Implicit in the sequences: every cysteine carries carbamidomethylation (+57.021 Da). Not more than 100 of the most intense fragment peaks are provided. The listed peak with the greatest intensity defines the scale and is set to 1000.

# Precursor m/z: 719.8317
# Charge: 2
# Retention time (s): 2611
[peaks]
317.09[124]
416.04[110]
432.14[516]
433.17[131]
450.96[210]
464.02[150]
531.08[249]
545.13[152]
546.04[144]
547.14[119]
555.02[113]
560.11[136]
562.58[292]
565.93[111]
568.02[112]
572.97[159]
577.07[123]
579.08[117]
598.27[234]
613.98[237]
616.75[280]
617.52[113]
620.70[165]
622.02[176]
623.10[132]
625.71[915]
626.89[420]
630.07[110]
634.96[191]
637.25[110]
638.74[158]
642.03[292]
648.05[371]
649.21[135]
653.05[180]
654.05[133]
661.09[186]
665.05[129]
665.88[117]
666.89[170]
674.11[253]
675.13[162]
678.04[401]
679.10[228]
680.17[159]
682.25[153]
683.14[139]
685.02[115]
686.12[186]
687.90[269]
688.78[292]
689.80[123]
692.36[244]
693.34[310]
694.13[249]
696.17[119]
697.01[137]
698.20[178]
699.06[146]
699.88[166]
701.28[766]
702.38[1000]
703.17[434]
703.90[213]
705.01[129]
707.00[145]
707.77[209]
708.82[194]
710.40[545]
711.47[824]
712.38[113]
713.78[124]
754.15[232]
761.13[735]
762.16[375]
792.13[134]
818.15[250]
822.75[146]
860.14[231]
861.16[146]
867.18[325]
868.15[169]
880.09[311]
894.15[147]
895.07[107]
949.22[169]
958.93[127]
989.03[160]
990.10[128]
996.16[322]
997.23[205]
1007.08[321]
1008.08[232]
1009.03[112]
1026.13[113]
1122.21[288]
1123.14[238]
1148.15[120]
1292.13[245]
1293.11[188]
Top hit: GMQDM[+15.9949]VSEIDAVK
P(correct): 0.75
Alternative assignments: GM[+15.9949]QDMVSEIDAVK (0.25)
The site of the modification is ambiguous.
Neutral mass: 1437.649 Da
Peak identities for the leading candidate:
y(11)²⁺: 625.71
parent-NH3²⁺: 711.47
y(7): 761.13
parent-H2O²⁺: 710.40
y(4): 432.14
b(6): 678.04
y(7) iso1: 762.16
y(9) or b(9): 1007.08
b(10) or y(10): 1122.21
y(6): 674.11
y(8): 860.14
b(6) iso1: 679.10
b(6)-NH3: 661.09
y(5): 545.13
b(8): 894.15
y(8) iso1: 861.16
y(4) iso1: 433.17
y(3) or b(3): 317.09
b(5): 579.08
b(8) iso1: 895.07

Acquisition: Proteins were proteolysed with trypsin. Fragmentation technique: CID. Expect fragment mass errors of up to 0.5 m/z.